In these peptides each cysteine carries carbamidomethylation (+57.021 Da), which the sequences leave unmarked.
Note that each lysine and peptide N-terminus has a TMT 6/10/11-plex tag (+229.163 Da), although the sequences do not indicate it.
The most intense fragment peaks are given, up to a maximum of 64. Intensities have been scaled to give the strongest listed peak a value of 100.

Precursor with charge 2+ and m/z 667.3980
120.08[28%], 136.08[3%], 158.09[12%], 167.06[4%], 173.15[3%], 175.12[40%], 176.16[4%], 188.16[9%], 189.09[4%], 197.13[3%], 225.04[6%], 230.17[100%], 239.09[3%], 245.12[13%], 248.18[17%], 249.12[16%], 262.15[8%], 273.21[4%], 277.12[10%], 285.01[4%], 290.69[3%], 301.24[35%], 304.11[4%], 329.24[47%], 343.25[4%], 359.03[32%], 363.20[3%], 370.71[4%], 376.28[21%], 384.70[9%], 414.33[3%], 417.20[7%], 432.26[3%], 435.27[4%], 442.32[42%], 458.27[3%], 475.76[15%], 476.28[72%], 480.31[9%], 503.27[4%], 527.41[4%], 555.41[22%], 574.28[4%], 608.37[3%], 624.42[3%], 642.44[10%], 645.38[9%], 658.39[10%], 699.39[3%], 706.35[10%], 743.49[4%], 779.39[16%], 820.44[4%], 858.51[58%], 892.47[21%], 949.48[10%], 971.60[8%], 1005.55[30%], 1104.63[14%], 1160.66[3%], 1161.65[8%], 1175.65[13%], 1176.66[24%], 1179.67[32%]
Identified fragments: y1 +R (175.12) | y2 +S (262.15) | y3 +T (363.20) | y4 +L (476.28) | y7 +STD (779.39) | y8 +I (892.47) | y9 +L (1005.55) | b1 +V (329.24) | b2 +L (442.32) | b3 +I (555.41) | b4 +S (642.44) | b5 +T (743.49) | b6 +D (858.51) | b7 +L (971.60) | y1-NH3 (158.09) | y2-NH3 (245.12) | y4-H2O (458.27) | y5-NH3 (574.28) | b4-H2O (624.42) | a1 (301.24) | a2 (414.33) | a3 (527.41) | prec-H2O(2+) (658.39) | ST internal (189.09) | STD internal (304.11) | ISTD internal (417.20) | whole tag (230.17)
Putative peptide: VLISTDLTSR
Probability correct: 0.99
Other possibilities: nothing close
Modifications: only the fixed ones | Chemical formula: C55[13C]4H105N14[15N]O19 | Theoretical neutral mass: 1332.7816 Da | Mass error: -0.1 ppm | Bonds covered: 9 of 9 | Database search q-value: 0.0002

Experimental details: The sample is from Homo sapiens. Sample conditions: material: lung tissue; clinical group: never-smoker lung adenocarcinoma without EGFR or ALK alteration; extract: tryptic peptides, high-pH reversed-phase fraction, global proteome; fraction: 16. Enzyme: trypsin. Spectra were acquired by HCD fragmentation; the instrument was Q Exactive.